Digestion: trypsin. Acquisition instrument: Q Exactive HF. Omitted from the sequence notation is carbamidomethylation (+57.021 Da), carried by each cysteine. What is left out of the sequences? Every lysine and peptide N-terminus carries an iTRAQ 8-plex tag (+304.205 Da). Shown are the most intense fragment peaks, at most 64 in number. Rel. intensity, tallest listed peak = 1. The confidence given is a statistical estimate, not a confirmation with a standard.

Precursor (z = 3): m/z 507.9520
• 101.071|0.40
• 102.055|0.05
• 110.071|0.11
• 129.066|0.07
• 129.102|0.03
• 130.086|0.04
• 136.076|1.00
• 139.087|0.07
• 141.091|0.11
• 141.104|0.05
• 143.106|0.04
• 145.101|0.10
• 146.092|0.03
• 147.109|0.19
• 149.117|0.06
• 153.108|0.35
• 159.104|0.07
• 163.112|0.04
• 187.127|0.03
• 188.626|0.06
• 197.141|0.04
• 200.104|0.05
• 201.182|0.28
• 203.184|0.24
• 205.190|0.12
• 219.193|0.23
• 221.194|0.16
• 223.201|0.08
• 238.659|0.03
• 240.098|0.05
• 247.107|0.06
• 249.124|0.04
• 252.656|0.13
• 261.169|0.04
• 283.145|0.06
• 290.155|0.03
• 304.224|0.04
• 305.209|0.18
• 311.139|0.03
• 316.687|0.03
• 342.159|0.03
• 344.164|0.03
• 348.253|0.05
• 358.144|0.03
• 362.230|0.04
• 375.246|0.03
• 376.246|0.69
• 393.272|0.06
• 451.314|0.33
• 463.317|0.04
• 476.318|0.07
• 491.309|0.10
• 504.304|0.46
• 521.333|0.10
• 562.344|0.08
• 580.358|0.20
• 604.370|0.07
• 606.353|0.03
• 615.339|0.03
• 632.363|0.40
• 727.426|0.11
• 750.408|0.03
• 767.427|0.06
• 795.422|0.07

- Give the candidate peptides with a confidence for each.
  AQQYFEK (confidence 99%)

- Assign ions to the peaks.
  136.08 (immonium Y); 376.25 (b1+); 504.30 (b2+); 101.07 (immonium Q); 632.36 (b3+); 451.31 (y1+); 580.36 (y2+); 305.21 (cleaved tag); 727.43 (y3+); 562.34 (y2-H2O+); 795.42 (b4+); 604.37 (a3+); 767.43 (a4+); 102.06 (immonium E); 348.25 (a1+); 615.34 (b3-NH3+)